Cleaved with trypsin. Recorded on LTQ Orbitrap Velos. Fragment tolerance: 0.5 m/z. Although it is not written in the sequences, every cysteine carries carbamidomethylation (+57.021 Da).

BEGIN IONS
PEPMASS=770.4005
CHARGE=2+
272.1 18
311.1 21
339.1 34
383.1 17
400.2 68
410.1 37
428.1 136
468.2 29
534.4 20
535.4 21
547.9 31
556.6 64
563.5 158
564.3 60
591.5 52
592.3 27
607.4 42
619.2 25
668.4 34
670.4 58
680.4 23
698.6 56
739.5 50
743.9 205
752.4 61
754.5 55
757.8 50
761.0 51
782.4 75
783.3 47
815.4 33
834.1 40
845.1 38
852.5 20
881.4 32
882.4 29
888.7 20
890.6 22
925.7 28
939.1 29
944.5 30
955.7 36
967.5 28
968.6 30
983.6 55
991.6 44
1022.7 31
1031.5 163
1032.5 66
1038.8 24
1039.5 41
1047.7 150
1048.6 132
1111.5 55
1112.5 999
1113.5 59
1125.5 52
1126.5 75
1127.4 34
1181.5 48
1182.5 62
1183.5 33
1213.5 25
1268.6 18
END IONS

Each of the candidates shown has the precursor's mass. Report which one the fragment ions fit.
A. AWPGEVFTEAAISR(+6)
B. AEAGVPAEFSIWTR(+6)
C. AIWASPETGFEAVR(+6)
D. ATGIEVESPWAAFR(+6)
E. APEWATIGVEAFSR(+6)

Chosen: B (AEAGVPAEFSIWTR(+6)). Compare the matched b and y ions: 2 for A, 10 for B, 0 for C, 1 for D and 2 for E.

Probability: 99%
Ion assignments: y(3) (468.2), y(5) (668.4), y(6) (815.4), y(7) (944.5), y(9) (1112.5), b(3) (272.1), b(5) (428.1), y(4)-H2O (563.5), b(4)-H2O (311.1), b(5)-H2O (410.1), a(5) (400.2), y(9) iso1 (1113.5)